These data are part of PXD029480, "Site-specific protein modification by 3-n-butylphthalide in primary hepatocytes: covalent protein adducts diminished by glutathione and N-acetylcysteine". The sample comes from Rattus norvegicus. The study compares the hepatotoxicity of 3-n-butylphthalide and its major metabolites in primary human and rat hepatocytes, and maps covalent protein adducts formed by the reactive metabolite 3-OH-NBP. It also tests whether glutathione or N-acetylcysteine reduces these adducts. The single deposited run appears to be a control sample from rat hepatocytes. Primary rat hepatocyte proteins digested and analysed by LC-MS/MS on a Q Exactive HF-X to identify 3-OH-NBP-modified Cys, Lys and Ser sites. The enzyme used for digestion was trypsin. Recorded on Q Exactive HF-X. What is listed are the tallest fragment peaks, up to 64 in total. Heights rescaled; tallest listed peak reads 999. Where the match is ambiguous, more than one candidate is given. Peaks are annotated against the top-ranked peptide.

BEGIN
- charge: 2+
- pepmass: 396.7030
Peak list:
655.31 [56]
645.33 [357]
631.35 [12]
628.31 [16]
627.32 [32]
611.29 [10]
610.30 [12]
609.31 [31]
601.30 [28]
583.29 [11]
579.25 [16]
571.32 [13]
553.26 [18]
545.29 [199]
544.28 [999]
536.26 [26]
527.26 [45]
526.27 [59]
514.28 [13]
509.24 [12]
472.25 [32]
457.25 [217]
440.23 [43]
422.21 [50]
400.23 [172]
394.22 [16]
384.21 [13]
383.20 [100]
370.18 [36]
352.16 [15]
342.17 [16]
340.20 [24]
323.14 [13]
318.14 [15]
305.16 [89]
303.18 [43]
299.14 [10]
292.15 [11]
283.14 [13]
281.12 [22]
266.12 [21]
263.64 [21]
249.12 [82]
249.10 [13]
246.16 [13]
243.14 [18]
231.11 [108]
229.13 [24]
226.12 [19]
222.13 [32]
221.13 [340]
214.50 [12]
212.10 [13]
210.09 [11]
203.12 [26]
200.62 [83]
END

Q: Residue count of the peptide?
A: Length: 8 residues.

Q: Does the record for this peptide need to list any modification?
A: No, nothing to report.

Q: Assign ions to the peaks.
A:
mz,ion
246.16,y2 +AR
303.18,y3 +G
400.23,y4 +P
200.62,y4(2+)
457.25,y5 +G
229.13,y5(2+)
544.28,y6 +S
645.33,y7 +T
249.12,b2 +FT
383.20,y4-NH3
440.23,y5-NH3
526.27,y6-H2O
527.26,y6-NH3
263.64,y6-H2O(2+)
627.32,y7-H2O
628.31,y7-NH3
231.11,b2-H2O
318.14,b3-H2O
221.13,a2
226.12,int(PGA)
283.14,int(GPGA)

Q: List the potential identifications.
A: FTSGPGAR (very strong)

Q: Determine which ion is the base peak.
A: m/z: 544.28 | Ion: y6 | Description: the last 6 residues (SGPGAR), charge 1+

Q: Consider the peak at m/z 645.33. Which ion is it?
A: m/z 645.33 is y7: the last 7 residues (TSGPGAR), charge 1+.

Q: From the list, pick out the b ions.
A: b2.

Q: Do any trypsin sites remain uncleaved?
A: Zero.